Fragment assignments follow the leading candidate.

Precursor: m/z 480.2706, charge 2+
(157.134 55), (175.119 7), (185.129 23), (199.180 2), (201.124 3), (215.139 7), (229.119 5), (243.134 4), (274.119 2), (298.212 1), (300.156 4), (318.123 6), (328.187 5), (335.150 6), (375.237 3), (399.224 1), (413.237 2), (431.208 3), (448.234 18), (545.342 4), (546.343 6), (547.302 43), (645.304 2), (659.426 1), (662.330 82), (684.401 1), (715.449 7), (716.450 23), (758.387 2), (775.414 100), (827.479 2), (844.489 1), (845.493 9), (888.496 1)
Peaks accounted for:
| m/z | ion |
|---|---|
| 157.134 | a2 |
| 175.119 | y1 |
| 185.129 | b2 |
| 201.124 | int. ID-CO |
| 229.119 | int. ID |
| 298.212 | b3 |
| 318.123 | y2-NH3 |
| 328.187 | int. IDV |
| 335.150 | y2 |
| 413.237 | b4 |
| 431.208 | y3-NH3 |
| 448.234 | y3 |
| 547.302 | y4 |
| 645.304 | y5-NH3 |
| 662.330 | y5 |
| 758.387 | y6-NH3 |
| 775.414 | y6 |
| 888.496 | y7 |
Best hit: AIIDVLC(cam)R, probability 0.99
Formula: C41H74N12O12S; Calculated monoisotopic mass: 958.5270 Da; Mass error: -0.4 ppm; Intensity explained: 82%; Backbone bonds with an ion: 7 of 7; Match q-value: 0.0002

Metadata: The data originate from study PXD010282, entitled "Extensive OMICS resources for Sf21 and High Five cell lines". Species listed for the study: Spodoptera frugiperda and Trichoplusia ni. Sample conditions: strain: High Five; material: cells; extract: tryptic peptides, high pH reversed-phase prefractionated; method: MaxQuant Andromeda peak list, HCD FTMS. Peptides were produced with trypsin as the protease. The peak lists were processed by MaxQuant, which moves fragments of known charge to their 1+ m/z.